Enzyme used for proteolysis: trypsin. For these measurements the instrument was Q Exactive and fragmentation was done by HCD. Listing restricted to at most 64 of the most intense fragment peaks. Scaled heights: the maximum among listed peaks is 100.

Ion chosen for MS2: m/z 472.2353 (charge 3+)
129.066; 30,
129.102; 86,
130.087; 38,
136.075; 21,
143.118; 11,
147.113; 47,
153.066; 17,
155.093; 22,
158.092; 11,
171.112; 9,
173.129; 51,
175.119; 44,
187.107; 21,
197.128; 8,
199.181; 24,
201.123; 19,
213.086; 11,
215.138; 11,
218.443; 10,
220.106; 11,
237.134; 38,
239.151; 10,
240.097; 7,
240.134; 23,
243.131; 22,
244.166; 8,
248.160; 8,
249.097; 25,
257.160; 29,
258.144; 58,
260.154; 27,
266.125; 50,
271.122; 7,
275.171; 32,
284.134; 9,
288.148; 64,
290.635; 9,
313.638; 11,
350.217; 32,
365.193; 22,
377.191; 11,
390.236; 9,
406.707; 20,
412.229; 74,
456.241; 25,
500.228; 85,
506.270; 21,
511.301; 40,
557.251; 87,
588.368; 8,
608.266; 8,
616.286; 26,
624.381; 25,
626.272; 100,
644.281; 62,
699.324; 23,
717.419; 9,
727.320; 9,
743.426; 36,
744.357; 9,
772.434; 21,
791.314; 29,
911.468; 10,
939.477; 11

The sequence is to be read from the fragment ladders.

Precursor (3+) at m/z 472.2353: neutral mass 1413.684 Da.

y ladder (C-terminus first), start = water + proton (19.018):
y1 147.113: +128.095 = K
y2 275.171: +128.058 = Q
y3 412.229: +137.058 = H
y4 511.301: +99.072 = V
y5 624.381: +113.080 = L/I
The last y ion falls 790.31 short of MH+, which corresponds to a gap of unknown composition

The b series is read from the N-terminus and starts from a proton (1.007):
b2 288.148: +287.141 = possibly M + R, or T + W
b4 500.228: +212.080 = possibly D + P
b5 557.251: +57.023 = G
b6 644.281: +87.030 = S
b7 791.314: +147.033 = M(+15.99)

So far the sequence reads <287.141><212.080>GSM(ox)LVHQK, with masses in place of the unread parts. I and L are not distinguished.

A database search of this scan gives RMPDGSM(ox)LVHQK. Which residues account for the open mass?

287.141 Da is RM, whose residues add up to 287.142.
212.080 Da is PD, whose residues add up to 212.080.
Calculated mass 1413.686 Da; observed 1413.684 Da.

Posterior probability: 0.99
Marked peaks: 147.11 = y1, 275.17 = y2, 412.23 = y3, 511.30 = y4, 624.38 = y5, 288.15 = b2, 500.23 = b4, 557.25 = b5, 644.28 = b6, 791.31 = b7, 129.10 = y1-H2O, 130.09 = y1-NH3, 257.16 = y2-H2O, 258.14 = y2-NH3, 271.12 = b2-NH3, 626.27 = b6-H2O, 313.64 = b6-H2O++, 727.32 = b7-CH4SO, 260.15 = a2, 616.29 = a6, 213.09 = internal-PD, 237.13 = internal-VH, 266.13 = internal-HQ, 350.22 = internal-LVH, 365.19 = internal-VHQ